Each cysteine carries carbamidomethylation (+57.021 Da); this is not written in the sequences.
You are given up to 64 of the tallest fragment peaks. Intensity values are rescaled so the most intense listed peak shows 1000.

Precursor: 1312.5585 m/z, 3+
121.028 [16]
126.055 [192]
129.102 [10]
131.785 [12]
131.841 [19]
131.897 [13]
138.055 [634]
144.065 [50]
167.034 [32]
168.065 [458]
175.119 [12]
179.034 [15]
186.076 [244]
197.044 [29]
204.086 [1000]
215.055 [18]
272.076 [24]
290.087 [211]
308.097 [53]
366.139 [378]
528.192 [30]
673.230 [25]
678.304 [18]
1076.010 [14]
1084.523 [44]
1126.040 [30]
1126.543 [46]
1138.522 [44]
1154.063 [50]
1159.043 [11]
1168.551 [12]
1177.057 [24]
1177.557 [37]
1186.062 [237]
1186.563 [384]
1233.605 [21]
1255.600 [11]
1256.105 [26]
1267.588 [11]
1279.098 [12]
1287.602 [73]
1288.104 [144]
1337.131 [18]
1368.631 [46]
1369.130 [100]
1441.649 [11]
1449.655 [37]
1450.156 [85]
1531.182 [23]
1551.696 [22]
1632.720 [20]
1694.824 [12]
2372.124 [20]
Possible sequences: none found
Precursor neutral mass: 3934.654 Da

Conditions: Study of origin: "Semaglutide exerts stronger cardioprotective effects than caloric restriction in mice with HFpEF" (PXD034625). Species of origin: Mus musculus. Sample details: material: blood plasma. Protease: trypsin. Fragmentation technique: HCD.